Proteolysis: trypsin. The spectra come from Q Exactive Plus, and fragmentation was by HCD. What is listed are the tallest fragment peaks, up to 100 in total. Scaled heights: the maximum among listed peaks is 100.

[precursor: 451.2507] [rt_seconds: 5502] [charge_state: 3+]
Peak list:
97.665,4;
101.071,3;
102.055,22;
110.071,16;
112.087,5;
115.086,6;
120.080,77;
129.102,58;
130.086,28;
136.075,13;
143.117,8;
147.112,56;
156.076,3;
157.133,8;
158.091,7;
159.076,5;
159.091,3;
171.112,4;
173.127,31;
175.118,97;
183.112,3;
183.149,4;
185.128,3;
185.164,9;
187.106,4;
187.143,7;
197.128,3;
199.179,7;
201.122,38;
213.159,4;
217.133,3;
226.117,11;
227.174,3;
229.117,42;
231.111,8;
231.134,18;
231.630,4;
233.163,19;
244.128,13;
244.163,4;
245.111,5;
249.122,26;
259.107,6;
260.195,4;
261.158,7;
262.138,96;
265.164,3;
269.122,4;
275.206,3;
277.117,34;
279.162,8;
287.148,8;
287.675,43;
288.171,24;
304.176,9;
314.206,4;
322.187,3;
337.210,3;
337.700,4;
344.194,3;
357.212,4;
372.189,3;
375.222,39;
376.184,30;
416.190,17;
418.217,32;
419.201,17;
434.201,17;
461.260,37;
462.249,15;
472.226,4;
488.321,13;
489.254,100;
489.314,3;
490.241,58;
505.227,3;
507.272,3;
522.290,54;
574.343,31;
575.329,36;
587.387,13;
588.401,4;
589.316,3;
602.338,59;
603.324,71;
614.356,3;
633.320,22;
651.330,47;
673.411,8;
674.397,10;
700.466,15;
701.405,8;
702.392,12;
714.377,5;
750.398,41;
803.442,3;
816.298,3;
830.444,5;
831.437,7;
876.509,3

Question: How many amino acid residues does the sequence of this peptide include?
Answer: It contains 11 residues.

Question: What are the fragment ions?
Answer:
147.112 y1 +K
262.138 y2 +D
375.222 y3 +I
522.290 y4 +F
651.330 y5 +E
750.398 y6 +V
304.176 b2 +FR
418.217 b3 +N
489.254 b4 +A
602.338 b5 +I
701.405 b6 +V
830.444 b7 +E
129.102 y1-H2O
130.086 y1-NH3
244.128 y2-H2O
245.111 y2-NH3
357.212 y3-H2O
633.320 y5-H2O
287.148 b2-NH3
472.226 b4-NH3
461.260 a4
574.343 a5
673.411 a6
157.133 internal AI-CO
185.128 internal AI
185.164 internal IV-CO
201.122 internal VE-CO
213.159 internal IV
229.117 internal VE
233.163 internal FI-CO
249.122 internal EF-CO
259.107 internal EF-H2O
261.158 internal FI
277.117 internal EF
376.184 internal VEF
505.227 internal EFID
102.055 immonium E
112.087 immonium R-NH3
120.080 immonium F

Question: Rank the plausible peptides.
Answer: FRNAIVEFIDK
Chance of being right: 0.99